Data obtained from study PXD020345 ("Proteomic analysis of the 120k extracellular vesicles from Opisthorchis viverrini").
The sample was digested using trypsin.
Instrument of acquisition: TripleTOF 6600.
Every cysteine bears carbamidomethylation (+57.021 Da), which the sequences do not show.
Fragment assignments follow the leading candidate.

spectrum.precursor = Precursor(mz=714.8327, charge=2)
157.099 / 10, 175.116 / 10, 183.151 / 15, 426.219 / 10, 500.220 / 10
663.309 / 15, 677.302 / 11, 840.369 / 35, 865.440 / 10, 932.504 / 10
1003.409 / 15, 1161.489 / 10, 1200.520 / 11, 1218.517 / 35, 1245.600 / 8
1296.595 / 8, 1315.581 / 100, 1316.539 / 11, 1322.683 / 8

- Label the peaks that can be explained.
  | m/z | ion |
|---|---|
| 175.116 | y1 |
| 677.302 | y5 |
| 840.369 | y6 |
| 1003.409 | y7 |
| 1161.489 | y9 |
| 1218.517 | y10 |
| 1315.581 | y11 |
| 426.219 | b5 |
| 865.440 | b8 |
| 1200.520 | y10-H2O |
| 183.151 | a2 |

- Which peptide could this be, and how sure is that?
  #1 LPGGTYYINCDR | 0.99

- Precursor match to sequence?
  Calc. m/z 714.8325, error +0.3 ppm.

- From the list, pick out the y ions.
  y1, y5, y6, y7, y9, y10 and y11.